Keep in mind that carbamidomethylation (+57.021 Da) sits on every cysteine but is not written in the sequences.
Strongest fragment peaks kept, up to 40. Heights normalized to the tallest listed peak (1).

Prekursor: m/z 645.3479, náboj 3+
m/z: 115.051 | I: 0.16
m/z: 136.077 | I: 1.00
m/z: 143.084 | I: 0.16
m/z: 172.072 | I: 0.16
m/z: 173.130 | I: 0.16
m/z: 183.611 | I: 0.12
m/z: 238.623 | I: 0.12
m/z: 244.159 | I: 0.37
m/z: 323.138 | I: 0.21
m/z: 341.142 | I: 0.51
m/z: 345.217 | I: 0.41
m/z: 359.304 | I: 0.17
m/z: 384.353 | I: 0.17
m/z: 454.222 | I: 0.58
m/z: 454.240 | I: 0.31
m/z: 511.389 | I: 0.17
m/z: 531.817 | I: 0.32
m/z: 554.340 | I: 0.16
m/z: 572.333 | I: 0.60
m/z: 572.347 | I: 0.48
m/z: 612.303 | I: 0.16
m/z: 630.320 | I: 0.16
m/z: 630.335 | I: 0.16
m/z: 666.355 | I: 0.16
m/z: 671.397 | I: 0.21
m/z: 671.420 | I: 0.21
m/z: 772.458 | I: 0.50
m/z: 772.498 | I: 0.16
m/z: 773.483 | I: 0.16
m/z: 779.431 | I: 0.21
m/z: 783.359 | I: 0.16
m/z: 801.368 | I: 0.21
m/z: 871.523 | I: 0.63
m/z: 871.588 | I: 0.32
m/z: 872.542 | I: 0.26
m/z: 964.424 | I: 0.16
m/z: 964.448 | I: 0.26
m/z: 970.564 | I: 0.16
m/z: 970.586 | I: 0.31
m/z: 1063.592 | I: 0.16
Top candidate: [+26.0157]-SGSTIGTGNYVVTVGLGTPK - 35%
Observed mass: 1933.022 Da
Identified fragments:
mz,ion
136.077,imm Y
143.084,a2
172.072,internal-GN
244.159,y2
341.142,b4-18
345.217,y3
454.222,b5-18
554.340,y6-18
572.347,y6
612.303,b7-18
630.320,b7
671.397,y7
772.458,y8
779.431,y16-18^2+
783.359,b9-18
801.368,b9
871.523,y9
964.448,b10
970.586,y10

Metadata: Organism of origin: Vitis vinifera. Recorded for this sample: material: leaf apoplastic fluid; extract: apoplastic proteins, methanol/ammonium acetate precipitated, in-gel trypsin digest. The protease used was trypsin. Spectra were acquired on TripleTOF 6600.